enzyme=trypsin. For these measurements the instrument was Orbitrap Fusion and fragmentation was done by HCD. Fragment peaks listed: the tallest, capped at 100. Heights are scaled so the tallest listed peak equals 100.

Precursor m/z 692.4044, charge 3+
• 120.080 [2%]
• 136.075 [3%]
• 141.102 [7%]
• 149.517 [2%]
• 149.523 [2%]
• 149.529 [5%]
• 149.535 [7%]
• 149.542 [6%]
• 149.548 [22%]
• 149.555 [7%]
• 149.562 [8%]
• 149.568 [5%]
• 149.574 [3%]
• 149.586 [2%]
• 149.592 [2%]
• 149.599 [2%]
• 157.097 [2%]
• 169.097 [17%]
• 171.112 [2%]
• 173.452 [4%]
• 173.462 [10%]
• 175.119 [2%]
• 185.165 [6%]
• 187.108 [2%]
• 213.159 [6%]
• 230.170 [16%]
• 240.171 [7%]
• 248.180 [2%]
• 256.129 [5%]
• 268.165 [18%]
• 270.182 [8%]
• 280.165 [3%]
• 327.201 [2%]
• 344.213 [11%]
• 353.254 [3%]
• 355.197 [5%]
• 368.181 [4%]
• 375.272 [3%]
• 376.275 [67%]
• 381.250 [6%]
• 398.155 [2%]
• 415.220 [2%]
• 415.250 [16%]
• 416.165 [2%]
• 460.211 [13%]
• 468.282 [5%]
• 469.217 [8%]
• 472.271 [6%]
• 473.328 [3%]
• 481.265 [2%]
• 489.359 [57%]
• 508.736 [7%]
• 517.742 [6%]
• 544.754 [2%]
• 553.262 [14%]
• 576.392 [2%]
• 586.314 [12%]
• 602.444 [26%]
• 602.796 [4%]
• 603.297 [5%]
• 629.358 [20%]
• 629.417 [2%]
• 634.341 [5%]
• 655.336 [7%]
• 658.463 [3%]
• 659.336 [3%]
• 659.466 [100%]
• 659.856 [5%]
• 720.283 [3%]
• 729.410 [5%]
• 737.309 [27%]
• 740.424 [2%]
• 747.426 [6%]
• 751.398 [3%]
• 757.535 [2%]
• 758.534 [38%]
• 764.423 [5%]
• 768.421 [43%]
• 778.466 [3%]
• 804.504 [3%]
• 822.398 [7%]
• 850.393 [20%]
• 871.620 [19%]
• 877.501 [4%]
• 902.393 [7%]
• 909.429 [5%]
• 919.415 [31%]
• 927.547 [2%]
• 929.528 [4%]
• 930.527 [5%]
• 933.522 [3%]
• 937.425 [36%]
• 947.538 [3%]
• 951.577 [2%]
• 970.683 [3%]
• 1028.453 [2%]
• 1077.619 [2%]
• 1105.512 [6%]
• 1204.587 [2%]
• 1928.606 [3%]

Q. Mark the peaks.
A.
mz,ion
376.275,y1 +K(tmt)
489.359,y2 +L
602.444,y3 +L
659.466,y4 +G
758.534,y5 +V
871.620,y6 +I
970.683,y7 +V
344.213,b1 +(tmt)-N
415.250,b2 +A
472.271,b3 +G
586.314,b4 +N
737.309,b5 +C(triox)
850.393,b6 +L
937.425,b7 +S
1105.512,b9 +PA
1204.587,b10 +V
720.283,b5-17
919.415,b7-18
822.398,a6
909.429,a7
141.102,int(PA-28)
157.097,int(VG)
169.097,int(PA)
171.112,int(AV)
185.165,int(VI-28)
213.159,int(VI)
256.129,int(SPA)
268.165,int(PAV)
270.182,int(IVG)
355.197,int(SPAV)
381.250,int(PAVI)
230.170,tag ion

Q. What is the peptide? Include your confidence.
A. (tmt)-NAGNC(triox)LSPAVIVGLLK(tmt)
Reliability: very likely

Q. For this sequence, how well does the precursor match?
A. Compared with the calculated m/z (692.4027), the error amounts to +2.5 ppm.

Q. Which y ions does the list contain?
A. y1, y2, y3, y4, y5, y6 and y7.

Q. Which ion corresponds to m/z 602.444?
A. The ion y3 gives the peak at m/z 602.444; it corresponds to the last 3 residues (LLK), charge 1+.